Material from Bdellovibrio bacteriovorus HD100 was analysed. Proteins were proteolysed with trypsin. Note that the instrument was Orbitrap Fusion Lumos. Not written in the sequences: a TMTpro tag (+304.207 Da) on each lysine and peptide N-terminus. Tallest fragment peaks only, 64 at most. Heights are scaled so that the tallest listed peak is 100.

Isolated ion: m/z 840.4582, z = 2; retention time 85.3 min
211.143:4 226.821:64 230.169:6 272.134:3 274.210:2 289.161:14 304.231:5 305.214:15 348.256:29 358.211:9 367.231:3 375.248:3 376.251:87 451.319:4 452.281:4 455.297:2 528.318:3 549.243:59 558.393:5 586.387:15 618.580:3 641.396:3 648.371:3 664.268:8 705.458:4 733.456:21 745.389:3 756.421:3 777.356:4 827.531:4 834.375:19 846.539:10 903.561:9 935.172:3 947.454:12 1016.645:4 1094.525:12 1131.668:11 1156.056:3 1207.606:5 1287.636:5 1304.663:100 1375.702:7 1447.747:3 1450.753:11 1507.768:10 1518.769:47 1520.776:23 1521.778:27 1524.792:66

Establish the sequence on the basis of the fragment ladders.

Since the precursor at m/z 840.4582 has charge 2+, its neutral mass is 1678.902 Da.

For the y series, read from the C-terminus and start from water plus a proton (19.018):
y(n) 289.161: +270.143 = tentatively N + R, order unknown
y(n) 549.243: +260.082 = tentatively E + M, order unknown
y(n) 664.268: +115.025 = D
y(n) 777.356: +113.088 = L/I
y(n) 834.375: +57.019 = G
y(n) 947.454: +113.079 = L/I
y(n) 1094.525: +147.071 = F
y(n) 1207.606: +113.081 = L/I
y(n) 1304.663: +97.057 = P
Spacing between the final y ion and MH+: 375.25 = A with the terminal +304.21

b series, read from the N-terminus, beginning at a proton (1.007):
b1 376.251: +375.244 = A with the terminal +304.21
b3 586.387: +210.136 = tentatively L/I + P, order unknown
b4 733.456: +147.069 = F
b5 846.539: +113.083 = L/I
b6 903.561: +57.022 = G
b7 1016.645: +113.084 = L/I
b8 1131.668: +115.023 = D

These singly charged ions give only part of the sequence: APLFLGLD<gap 260.082><gap 270.143>. L stands for leucine or isoleucine, which have the same mass.

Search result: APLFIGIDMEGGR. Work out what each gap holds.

ME weighs 260.083, for the gap of 260.082.
GGR weighs 270.144, for the gap of 270.143.
The whole peptide comes to 1678.904 Da, against 1678.902 measured.

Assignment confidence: 99%
Peak identities:
| m/z | ion |
|---|---|
| 211.143 | internal PL |
| 272.134 | y3-NH3+ |
| 289.161 | y3+ |
| 305.214 | tag ion |
| 348.256 | a1+ |
| 358.211 | internal PLF |
| 376.251 | b1+ |
| 455.297 | b2-H2O+ |
| 528.318 | internal PLFIG |
| 549.243 | y5+ |
| 558.393 | a3+ |
| 586.387 | b3+ |
| 641.396 | internal PLFIGI |
| 664.268 | y6+ |
| 705.458 | a4+ |
| 733.456 | b4+ |
| 777.356 | y7+ |
| 834.375 | y8+ |
| 846.539 | b5+ |
| 903.561 | b6+ |
| 947.454 | y9+ |
| 1016.645 | b7+ |
| 1094.525 | y10+ |
| 1131.668 | b8+ |
| 1207.606 | y11+ |
| 1287.636 | y12-NH3+ |
| 1304.663 | y12+ |